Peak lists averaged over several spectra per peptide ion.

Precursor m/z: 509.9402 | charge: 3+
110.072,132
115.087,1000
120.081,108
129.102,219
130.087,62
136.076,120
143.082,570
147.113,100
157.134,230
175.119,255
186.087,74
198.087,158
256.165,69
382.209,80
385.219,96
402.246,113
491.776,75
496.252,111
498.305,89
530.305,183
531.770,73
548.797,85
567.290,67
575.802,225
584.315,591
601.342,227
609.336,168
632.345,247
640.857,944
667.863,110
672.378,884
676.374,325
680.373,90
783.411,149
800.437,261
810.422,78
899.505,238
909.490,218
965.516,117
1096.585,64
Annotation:
  175.12 y1
  402.25 y3
  530.31 y4
  601.34 y5
  672.38 y6
  800.44 y7
  899.51 y8
  143.08 b2
  256.17 b3
  385.22 y3-17
  584.32 y5-17
  783.41 y7-17
  115.09 a2
  186.09 internal-AN
Top candidate: AALANM[Carbamidomethyl]VQAAQNLR - firm, 98%
Backbone bonds with an ion: 9 of 13
Source protein: 5-methyltetrahydropteroyltriglutamate--homocysteine methyltransferase (metE, P25665)
Location: 738-751
Organism: Escherichia coli

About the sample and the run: Taxonomy: Escherichia coli. How were the ions fragmented? By HCD.